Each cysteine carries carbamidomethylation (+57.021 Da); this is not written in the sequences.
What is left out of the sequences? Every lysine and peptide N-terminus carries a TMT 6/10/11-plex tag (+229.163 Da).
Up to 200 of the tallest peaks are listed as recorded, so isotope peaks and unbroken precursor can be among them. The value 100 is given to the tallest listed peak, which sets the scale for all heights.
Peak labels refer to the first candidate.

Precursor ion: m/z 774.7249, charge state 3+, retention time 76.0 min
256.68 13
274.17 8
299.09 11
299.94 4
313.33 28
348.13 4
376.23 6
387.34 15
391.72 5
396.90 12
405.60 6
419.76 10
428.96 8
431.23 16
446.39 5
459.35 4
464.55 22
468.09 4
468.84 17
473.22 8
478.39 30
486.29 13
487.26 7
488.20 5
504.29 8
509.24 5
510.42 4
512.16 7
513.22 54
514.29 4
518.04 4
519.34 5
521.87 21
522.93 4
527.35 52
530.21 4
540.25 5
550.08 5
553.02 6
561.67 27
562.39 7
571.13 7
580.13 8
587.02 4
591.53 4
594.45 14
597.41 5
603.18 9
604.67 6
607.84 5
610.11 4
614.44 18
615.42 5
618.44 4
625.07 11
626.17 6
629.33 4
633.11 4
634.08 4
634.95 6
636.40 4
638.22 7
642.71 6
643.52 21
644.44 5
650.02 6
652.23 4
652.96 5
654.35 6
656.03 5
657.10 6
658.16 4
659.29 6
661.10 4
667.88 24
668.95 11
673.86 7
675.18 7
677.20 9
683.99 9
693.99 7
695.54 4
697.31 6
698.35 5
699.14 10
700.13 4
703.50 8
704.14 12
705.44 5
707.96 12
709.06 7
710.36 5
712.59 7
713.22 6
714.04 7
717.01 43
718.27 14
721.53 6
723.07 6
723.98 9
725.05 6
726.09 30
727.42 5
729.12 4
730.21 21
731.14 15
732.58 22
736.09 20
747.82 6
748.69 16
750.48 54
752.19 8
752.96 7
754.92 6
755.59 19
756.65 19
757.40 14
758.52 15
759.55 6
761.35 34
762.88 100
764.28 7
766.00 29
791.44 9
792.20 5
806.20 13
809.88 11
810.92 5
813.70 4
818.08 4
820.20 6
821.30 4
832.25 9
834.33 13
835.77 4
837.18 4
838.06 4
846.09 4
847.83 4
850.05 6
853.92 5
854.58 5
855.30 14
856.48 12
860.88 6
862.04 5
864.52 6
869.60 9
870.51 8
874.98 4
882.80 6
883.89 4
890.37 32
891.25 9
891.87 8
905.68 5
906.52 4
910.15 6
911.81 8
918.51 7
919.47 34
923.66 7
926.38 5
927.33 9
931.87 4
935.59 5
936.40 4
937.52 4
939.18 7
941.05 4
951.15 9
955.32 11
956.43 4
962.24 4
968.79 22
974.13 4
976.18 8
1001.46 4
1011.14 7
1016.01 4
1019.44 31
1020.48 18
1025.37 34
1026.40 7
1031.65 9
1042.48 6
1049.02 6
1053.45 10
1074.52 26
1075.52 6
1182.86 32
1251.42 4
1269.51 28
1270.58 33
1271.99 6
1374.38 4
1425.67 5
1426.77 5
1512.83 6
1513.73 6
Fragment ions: y2 = 274.17; b8-H3PO4(2+) = 478.39; y4 = 486.29; b3-H2O = 512.16; b3-NH3 = 513.22; b3-NH3 iso1 = 514.29; b9-H3PO4(2+) = 521.87; b8(2+) = 527.35; b3 = 530.21; b9-H2O(2+) = 561.67; b10-H3PO4(2+) = 603.18; b11-H3PO4(2+) = 667.88; b11-H2O(2+) = 707.96; b11(2+) = 717.01; b5 = 730.21; y6 = 761.35; y14-H3PO4(2+) = 791.44; b13(2+) = 855.30; y7 = 890.37; y7 iso1 = 891.25; y17(2+) or b15(2+) = 968.79; y8-H2O = 1001.46; y8 = 1019.44; y8 iso1 = 1020.48; b16(2+) or b17-H3PO4(2+) = 1025.37; b9-H3PO4 = 1042.48; b8 = 1053.45; b17(2+) = 1074.52; y10 = 1269.51; y12 = 1425.67; y12 iso1 = 1426.77
Best match: RGSISS(+79.97)GVSYEEFQVLVR, 0.55 or RGS(+79.97)ISSGVSYEEFQVLVR, 0.25 or RGSIS(+79.97)SGVSYEEFQVLVR, 0.15
Protein's organism: Homo sapiens

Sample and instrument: Sample from Homo sapiens. Protein digestion was performed with trypsin. MS2 spectra: CID, acquired on Orbitrap Fusion Lumos. Fragment m/z values are accurate only to about 0.5.